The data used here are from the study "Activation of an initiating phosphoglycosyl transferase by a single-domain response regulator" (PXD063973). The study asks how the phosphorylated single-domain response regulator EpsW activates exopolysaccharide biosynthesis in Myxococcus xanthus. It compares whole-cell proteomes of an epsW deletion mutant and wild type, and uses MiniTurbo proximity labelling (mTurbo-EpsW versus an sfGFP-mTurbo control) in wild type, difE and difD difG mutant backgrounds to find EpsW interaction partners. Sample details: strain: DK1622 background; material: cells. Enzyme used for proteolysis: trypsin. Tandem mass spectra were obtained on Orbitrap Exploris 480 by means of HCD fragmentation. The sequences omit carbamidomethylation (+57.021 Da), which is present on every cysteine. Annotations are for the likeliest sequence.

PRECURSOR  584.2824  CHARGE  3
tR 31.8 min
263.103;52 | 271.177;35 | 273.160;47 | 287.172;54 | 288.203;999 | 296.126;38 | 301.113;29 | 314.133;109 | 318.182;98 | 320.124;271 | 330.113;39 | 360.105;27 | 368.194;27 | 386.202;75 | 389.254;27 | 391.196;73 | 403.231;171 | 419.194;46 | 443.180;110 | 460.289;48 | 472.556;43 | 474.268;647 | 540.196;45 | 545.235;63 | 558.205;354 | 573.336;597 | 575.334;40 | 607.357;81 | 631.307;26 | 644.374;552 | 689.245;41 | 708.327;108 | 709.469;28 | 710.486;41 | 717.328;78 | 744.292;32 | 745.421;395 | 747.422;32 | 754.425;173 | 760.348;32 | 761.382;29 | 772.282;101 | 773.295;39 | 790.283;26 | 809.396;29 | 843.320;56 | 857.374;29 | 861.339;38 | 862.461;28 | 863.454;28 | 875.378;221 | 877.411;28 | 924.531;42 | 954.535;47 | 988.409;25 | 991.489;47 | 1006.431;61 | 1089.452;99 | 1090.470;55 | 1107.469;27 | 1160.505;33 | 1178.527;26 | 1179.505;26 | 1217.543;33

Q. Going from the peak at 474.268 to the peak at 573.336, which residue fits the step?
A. Gap: 99.068 | Match: valine (V) | Residue mass: 99.068

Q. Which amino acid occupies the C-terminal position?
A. That is arginine (R).

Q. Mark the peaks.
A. y(2) at 288.203; y(3) at 403.231; y(4) at 474.268; y(5) at 573.336; y(5)++ at 287.172; y(6) at 644.374; y(7) at 745.421; y(9) at 991.489; y(13)++ at 717.328; b(3) at 318.182; b(6) at 631.307; b(7) at 760.348; b(8) at 875.378; b(10) at 1107.469; y(2)-NH3 at 271.177; y(3)-NH3 at 386.202; y(11)-H2O at 1217.543; y(13)-H2O++ at 708.327; b(8)-H2O at 857.374; b(9)-H2O at 988.409; b(10)-H2O at 1089.452; int. PTD-H2O at 296.126; int. PTD at 314.133; int. DED at 360.105; int. PTDE at 443.180; int. PTDED at 558.205; int. PTDEDM at 689.245

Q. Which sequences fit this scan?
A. FGLPTDEDMTAVADLR [99%]

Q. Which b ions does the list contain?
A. b3, b6, b7, b8 and b10.

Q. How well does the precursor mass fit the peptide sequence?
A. m/z calculated: 584.2821. Resulting error: +0.6 ppm.

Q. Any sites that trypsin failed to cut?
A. Zero.